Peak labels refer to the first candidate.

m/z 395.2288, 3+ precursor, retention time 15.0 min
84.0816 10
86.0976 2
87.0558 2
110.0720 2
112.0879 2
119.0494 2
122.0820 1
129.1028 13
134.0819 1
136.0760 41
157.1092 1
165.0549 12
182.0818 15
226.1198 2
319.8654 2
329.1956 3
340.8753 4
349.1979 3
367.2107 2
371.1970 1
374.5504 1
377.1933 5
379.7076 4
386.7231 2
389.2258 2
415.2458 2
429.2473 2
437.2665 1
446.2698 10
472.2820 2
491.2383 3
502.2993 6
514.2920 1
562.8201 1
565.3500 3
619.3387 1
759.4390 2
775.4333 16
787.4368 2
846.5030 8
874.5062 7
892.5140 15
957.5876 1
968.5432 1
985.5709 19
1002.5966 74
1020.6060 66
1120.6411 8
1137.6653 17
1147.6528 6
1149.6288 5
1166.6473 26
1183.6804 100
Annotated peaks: 182.0818 y1 +Y | 565.3500 y4 +RVK | 514.2920 y8^2 | 377.1933 b3 +RGY | 491.2383 b4 +N | 619.3387 b5 +K | 775.4333 b6 +R | 874.5062 b7 +V | 1002.5966 b8 +K | 379.7076 b6-NH3^2 | 429.2473 b7-NH3^2 | 985.5709 b8-NH3 | 349.1979 a3 | 389.2258 prec-H2O^3 | 1183.6804 prec | 84.0816 immonium K-NH3 | 87.0558 immonium N | 112.0879 immonium R-NH3 | 136.0760 immonium Y
Best candidate: RGYNKRVKY (prob. 99%)
Modifications: none; Calculated monoisotopic mass: 1182.6622 Da; Precursor mass error: +2.0 ppm; Intensity explained: 57%; Backbone bonds with an ion: 7 of 8; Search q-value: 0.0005; From protein: Abnormal spindle-like microcephaly-associated protein (ASPM, Q8IZT6); Protein positions: 1836-1844; Taxon: Homo sapiens; Neutral mass: 1182.665 Da; Order taken from the database: G2-Y3

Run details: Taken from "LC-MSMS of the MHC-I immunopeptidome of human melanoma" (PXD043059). Organism of origin: Homo sapiens. Recorded for this sample: extract: MHC class I immunoprecipitated peptides. No protease was used to prepare these peptides. Instrument = orbitrap.